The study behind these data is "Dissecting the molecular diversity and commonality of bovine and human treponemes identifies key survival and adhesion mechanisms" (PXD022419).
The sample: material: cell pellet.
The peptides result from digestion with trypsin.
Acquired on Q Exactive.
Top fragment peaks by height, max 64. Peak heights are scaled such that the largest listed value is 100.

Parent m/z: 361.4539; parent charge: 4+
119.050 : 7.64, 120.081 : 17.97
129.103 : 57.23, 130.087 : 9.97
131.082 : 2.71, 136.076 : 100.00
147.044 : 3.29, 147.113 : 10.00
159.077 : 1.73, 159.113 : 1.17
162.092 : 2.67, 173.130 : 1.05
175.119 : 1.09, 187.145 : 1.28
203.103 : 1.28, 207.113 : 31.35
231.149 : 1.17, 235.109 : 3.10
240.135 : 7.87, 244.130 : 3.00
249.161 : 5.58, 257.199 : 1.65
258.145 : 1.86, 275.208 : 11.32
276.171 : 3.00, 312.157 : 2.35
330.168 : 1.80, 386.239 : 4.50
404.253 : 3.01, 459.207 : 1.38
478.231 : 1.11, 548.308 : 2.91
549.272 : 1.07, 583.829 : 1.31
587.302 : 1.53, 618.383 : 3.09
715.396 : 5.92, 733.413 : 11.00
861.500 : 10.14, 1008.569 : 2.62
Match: LYASFKDTLEKK (99%)
PTMs: none | Theoretical neutral mass: 1441.7817 Da | Mass error: +3.3 ppm | Explained intensity: 93% | Measured neutral mass: 1441.786 Da | Order not shown by the fragments: L1-Y2, T8-L9
Peak labels: 136.076 is immonium Y, 129.103 is y1-H2O, 207.113 is internal-YA-CO, 120.081 is immonium F, 275.208 is y2, 733.413 is y6, 861.500 is y7, 147.113 is y1, 130.087 is y1-NH3, 240.135 is internal-EK-H2O, 715.396 is y6-H2O, 249.161 is a2, 386.239 is y3-H2O, 235.109 is internal-YA, 618.383 is y5, 404.253 is y3, 244.130 is internal-KD, 276.171 is internal-FK, 548.308 is y9²⁺, 131.082 is internal-AS-CO, 1008.569 is y8, 312.157 is internal-DTL-H2O, 258.145 is internal-EK, 330.168 is internal-DTL, 159.077 is internal-AS, 257.199 is y2-H2O, 459.207 is internal-DTLE, 583.829 is y10²⁺, 478.231 is internal-SFKD